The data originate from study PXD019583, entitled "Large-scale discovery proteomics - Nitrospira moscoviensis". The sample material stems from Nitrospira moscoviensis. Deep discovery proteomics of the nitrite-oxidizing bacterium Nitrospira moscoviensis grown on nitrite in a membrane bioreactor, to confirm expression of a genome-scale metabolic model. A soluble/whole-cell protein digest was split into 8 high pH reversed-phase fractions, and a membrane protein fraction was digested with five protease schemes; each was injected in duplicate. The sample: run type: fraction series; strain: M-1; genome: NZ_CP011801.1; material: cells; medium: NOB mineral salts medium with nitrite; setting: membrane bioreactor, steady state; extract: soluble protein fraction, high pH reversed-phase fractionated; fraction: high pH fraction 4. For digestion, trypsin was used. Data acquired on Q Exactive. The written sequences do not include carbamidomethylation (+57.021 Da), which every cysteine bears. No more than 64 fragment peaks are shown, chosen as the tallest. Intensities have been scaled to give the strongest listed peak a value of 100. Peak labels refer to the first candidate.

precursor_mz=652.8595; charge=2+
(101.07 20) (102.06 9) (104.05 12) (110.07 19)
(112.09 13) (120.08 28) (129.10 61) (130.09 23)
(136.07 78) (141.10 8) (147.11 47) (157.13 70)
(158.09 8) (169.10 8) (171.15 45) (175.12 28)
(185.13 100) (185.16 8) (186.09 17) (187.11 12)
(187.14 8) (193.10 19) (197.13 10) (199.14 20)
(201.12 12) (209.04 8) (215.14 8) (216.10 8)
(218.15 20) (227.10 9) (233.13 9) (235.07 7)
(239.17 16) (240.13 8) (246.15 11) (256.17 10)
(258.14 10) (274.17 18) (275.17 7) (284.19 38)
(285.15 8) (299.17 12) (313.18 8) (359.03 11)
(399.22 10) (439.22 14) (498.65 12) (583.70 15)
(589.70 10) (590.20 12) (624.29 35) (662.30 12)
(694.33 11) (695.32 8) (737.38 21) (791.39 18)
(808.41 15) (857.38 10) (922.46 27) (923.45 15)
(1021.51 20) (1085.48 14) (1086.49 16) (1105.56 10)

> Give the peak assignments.
y1: 147.11
y3: 439.22
y5: 624.29
y6: 737.38
y7: 808.41
y8: 922.46
b2: 185.13
b3: 284.19
y1-H2O: 129.10
y1-NH3: 130.09
y2-H2O: 258.14
y7-NH3: 791.39
a2: 157.13
internal NA-CO: 158.09
internal VV-CO: 171.15
internal NA: 186.09
internal VV: 199.14
internal VNA: 285.15
internal NAL: 299.17
internal VVN: 313.18
imm Q: 101.07
imm E: 102.06
imm Y: 136.07

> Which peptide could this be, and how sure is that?
ALVVNALGQYEK
How sure: high, 99%
Runners-up: none close